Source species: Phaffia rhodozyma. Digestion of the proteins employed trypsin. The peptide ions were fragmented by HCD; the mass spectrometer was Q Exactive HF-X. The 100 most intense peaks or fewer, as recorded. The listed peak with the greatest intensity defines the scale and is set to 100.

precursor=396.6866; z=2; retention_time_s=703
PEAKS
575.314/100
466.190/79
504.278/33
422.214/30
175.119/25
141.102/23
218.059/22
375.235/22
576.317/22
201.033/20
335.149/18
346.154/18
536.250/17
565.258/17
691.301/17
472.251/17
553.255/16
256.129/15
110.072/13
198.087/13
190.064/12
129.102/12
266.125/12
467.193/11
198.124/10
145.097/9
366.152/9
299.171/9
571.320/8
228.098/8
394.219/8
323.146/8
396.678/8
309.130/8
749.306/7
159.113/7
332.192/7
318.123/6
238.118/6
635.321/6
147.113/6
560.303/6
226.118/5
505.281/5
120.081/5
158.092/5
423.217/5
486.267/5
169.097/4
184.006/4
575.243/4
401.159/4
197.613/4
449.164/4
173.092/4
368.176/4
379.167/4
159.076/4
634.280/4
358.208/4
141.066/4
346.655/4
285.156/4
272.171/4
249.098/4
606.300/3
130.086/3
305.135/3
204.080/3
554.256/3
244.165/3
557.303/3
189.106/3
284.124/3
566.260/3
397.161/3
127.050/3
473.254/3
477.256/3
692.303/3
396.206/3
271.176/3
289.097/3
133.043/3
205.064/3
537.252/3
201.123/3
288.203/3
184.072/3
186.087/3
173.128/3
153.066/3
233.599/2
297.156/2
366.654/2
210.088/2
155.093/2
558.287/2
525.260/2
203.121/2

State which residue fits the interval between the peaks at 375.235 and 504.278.
gap=129.043; residue=glutamate (E); residue mass=129.043

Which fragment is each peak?
575.314: y5
504.278: y4
175.119: y1
218.059: b2
375.235: y3
576.317: y5 13C
190.064: a2
505.281: y4 13C
158.092: y1-NH3
486.267: y4-H2O
368.176: y6(2+)
358.208: y3-NH3
557.303: y5-H2O
271.176: y2-NH3
289.097: b3
133.043: imm C(cam)
288.203: y2
558.287: y5-NH3

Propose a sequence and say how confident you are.
* GC(+57.02)AESLR | 0.99

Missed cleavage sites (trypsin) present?
No.

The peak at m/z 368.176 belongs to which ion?
mz=368.176; ion=y6(2+); description=the last 6 residues (CAESLR), charge 2+

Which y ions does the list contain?
y1, y2, y3, y4, y5 and y6.